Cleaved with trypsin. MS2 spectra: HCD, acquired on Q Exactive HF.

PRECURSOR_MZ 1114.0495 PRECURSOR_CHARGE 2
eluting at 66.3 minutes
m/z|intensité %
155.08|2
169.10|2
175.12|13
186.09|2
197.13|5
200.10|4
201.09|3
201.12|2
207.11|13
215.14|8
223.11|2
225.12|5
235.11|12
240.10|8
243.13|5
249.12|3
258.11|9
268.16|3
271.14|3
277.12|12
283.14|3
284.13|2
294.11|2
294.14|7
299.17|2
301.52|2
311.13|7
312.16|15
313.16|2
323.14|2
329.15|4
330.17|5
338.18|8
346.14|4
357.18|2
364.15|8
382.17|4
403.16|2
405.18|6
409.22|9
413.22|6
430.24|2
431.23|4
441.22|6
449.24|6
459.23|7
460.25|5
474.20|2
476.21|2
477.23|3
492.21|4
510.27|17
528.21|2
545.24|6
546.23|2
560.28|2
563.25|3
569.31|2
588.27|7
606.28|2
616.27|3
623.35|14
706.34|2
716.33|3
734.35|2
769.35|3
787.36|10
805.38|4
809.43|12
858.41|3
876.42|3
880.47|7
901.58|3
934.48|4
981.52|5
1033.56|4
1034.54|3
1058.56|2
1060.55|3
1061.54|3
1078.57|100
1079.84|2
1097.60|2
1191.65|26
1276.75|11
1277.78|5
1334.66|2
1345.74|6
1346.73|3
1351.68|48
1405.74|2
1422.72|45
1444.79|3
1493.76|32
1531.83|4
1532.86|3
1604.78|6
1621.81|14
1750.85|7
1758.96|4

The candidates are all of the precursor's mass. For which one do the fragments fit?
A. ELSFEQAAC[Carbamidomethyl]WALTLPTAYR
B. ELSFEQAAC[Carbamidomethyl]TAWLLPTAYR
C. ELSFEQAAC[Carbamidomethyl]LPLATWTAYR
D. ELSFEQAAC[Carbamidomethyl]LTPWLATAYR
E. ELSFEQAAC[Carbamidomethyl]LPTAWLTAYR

The answer is E.

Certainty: confident
Assignments: 175.12 = y1, 200.10 = internal QA, 201.12 = internal LS, 207.11 = internal SF-CO, 215.14 = a2, 225.12 = b2-H2O, 235.11 = internal SF, 240.10 = internal EQ-H2O, 243.13 = b2, 249.12 = internal FE-CO, 258.11 = internal EQ, 271.14 = internal QAA, 277.12 = internal FE, 311.13 = internal EQA-H2O, 312.16 = b3-H2O, 329.15 = internal EQA, 338.18 = y2, 346.14 = internal SFE-H2O, 364.15 = internal SFE, 405.18 = internal FEQ, 409.22 = y3, 449.24 = a4, 459.23 = b4-H2O, 476.21 = internal FEQA, 477.23 = b4, 492.21 = internal SFEQ, 510.27 = y4, 569.31 = internal PTAWL, 588.27 = b5-H2O, 606.28 = b5, 623.35 = y5, 716.33 = b6-H2O, 787.36 = b7-H2O, 805.38 = b7, 809.43 = y6, 858.41 = b8-H2O, 876.42 = b8, 880.47 = y7, 981.52 = y8, 1060.55 = y9-H2O, 1061.54 = y9-NH3, 1078.57 = y9, 1191.65 = y10, 1334.66 = y11-NH3, 1351.68 = y11, 1422.72 = y12, 1493.76 = y13, 1604.78 = y14-NH3, 1621.81 = y14, 1750.85 = y15